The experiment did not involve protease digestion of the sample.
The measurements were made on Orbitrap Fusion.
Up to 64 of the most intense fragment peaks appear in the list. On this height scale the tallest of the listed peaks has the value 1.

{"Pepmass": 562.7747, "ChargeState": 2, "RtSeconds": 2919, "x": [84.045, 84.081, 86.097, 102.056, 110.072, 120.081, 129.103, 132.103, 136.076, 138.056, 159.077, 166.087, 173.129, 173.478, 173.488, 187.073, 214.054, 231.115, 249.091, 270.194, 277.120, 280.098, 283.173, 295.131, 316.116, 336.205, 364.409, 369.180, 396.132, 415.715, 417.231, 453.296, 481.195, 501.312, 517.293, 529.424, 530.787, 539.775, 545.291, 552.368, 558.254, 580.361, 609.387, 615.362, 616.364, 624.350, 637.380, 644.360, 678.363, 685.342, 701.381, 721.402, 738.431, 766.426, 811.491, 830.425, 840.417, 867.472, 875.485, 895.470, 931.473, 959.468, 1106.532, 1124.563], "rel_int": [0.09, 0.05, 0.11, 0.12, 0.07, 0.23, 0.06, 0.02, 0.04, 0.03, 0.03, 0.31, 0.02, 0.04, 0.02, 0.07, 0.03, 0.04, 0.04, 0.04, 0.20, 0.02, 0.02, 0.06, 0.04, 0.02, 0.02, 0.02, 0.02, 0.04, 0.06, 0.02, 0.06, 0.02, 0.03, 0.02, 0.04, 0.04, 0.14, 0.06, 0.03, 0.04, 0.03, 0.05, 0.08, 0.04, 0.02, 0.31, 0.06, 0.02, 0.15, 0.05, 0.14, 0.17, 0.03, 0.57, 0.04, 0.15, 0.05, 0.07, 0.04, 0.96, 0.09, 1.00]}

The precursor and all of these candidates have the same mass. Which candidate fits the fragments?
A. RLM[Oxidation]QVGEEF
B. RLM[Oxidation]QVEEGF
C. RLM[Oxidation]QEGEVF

The answer is A. The matched b and y ions number 11 for A, 7 for B and 5 for C.

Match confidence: 99%
Fragment matches: 166.087: y1 | 295.131: y2 | 481.195: y4 | 270.194: b2 | 417.231: b3 | 545.291: b4 | 644.360: b5 | 701.381: b6 | 830.425: b7 | 415.715: b7^2+ | 959.468: b8 | 277.120: y2-H2O | 580.361: b5-CH4SO | 637.380: b6-CH4SO | 766.426: b7-CH4SO | 895.470: b8-CH4SO | 517.293: a4 | 616.364: a5 | 931.473: a8 | 159.077: internal-GE-CO | 187.073: internal-GE | 316.116: internal-GEE | 84.045: E-H2O immonium | 86.097: L/I immonium | 102.056: E immonium | 120.081: F immonium